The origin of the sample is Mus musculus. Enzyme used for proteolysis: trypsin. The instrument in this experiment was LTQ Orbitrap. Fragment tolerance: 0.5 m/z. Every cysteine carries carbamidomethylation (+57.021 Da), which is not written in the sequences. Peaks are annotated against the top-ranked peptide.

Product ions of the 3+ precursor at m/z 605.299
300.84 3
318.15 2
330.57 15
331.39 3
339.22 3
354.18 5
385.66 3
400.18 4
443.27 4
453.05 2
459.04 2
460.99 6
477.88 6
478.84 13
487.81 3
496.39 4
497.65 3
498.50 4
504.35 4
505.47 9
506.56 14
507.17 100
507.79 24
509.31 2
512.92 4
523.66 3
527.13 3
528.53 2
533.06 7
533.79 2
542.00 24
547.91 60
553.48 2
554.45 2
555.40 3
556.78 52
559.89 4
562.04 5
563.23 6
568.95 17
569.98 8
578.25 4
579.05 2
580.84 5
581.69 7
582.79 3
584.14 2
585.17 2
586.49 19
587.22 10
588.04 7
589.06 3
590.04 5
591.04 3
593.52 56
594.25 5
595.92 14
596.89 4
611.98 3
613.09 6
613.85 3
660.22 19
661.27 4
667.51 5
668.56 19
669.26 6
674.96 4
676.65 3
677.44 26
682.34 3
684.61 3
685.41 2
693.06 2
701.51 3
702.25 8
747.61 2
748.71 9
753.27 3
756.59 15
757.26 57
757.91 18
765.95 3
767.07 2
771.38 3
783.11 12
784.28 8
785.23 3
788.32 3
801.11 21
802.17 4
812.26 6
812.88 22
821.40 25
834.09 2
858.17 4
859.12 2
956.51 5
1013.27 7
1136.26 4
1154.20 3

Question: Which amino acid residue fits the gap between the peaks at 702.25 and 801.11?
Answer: The gap is 98.86, which matches valine (V), residue mass 99.07.

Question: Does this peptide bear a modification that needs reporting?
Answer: Yes, the following: a heavy SILAC label on K16.

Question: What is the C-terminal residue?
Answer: Lysine, written K.

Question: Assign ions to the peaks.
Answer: 339.22 is y2 | 507.17 is y9^2 | 547.91 is y14^3 or y10-H2O^2 | 556.78 is y10^2 | 563.23 is y4 | 568.95 is b11-H2O^2 | 586.49 is y15^3 | 660.22 is y5 | 661.27 is y5+i | 668.56 is y12-H2O^2 | 677.44 is y12^2 | 702.25 is b6 | 757.26 is y13^2 | 788.32 is y6 | 801.11 is b7 | 802.17 is b7+i | 821.40 is y14^2 | 956.51 is y8

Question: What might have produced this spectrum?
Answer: GDQCQLVGPAQPSHWK(+6) (0.99)

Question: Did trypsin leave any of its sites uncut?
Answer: It has none.

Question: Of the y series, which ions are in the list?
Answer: y2, y4, y5, y6, y8, y9, y10, y12, y13, y14 and y15.